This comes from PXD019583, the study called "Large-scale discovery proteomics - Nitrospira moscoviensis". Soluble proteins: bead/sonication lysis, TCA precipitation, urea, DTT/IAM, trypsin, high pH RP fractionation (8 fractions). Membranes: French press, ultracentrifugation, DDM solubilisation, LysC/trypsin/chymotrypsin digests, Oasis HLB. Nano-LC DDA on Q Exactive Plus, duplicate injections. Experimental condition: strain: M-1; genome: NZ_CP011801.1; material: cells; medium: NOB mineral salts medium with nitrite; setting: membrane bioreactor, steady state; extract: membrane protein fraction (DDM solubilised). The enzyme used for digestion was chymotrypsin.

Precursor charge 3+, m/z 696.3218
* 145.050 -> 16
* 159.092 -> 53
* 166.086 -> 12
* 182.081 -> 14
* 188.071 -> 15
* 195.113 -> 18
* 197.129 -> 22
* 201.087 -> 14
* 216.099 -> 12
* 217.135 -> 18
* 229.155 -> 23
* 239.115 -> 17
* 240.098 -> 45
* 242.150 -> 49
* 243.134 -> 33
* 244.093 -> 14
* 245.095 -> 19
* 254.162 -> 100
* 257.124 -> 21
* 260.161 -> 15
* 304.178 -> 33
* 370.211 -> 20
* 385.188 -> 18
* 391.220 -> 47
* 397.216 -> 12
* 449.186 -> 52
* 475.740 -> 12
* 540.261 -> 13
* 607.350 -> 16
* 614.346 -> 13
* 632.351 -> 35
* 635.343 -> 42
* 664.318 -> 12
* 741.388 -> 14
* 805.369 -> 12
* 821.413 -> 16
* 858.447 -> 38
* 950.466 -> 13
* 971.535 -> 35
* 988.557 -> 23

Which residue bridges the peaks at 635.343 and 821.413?
The interval measures 186.070 and matches tryptophan (W), residue mass 186.079.

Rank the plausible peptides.
PRHPFWEETNESKPM[Oxidation]W
Probability correct: 0.99

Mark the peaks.
159.092 is imm. W, 254.162 is b2, 385.188 is y3-CH4SO, 391.220 is b3, 449.186 is y3, 475.740 is b7++, 540.261 is b8++, 607.350 is a5, 635.343 is b5, 664.318 is y5, 821.413 is b6, 950.466 is b7

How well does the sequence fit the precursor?
Against the calculated m/z of 696.3195, the error is +3.3 ppm.

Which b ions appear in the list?
b2, b3, b5, b6, b7 and b8.

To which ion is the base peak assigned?
m/z 254.162 = b2; the first 2 residues (PR), charge 1+.

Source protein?
Putative Nitrite oxidoreductase, alpha subunit (NITMOv2_4033, A0A0K2GIJ5), residues 803 to 818; it is shared, with other genes numbering 4.